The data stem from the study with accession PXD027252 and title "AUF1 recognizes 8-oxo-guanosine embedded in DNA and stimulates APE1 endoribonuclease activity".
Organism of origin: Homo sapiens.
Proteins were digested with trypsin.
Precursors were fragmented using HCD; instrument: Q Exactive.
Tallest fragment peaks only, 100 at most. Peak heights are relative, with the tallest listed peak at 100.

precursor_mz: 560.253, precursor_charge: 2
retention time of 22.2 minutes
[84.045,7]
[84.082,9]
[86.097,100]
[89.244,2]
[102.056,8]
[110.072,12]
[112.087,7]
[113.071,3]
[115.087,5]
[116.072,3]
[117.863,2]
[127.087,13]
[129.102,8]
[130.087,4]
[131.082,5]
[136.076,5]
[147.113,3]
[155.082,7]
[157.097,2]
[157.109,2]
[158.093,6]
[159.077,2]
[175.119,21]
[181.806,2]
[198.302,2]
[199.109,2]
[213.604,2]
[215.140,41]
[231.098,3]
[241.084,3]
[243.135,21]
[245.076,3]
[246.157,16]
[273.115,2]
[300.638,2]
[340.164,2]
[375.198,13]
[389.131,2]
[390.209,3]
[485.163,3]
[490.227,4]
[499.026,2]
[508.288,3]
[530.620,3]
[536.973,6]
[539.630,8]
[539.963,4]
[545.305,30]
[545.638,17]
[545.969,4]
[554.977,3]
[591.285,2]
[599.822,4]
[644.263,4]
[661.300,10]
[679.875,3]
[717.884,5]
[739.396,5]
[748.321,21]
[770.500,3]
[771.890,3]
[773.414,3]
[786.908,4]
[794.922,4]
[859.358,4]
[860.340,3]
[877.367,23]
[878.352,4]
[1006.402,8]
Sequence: IEESGNDEAR
Conf.: almost certain
Other candidates: -
Explained intensity: 56%; Protein match: SWI/SNF complex subunit SMARCC2 (SMARCC2, Q8TAQ2); Order taken from the database: S4-N6
Ions assigned: {"y1": 175.119, "y2": 246.157, "y3": 375.198, "y4": 490.227, "y7": 748.321, "y8": 877.367, "y9": 1006.402, "b2": 243.135, "y1-18": 157.109, "y1-17": 158.093, "y6-17": 644.263, "y8-18": 859.358, "y8-17": 860.340, "a2": 215.140, "int. DE": 245.076, "immonium E-18": 84.045, "immonium L/I": 86.097, "immonium E": 102.056, "immonium R-17": 112.087}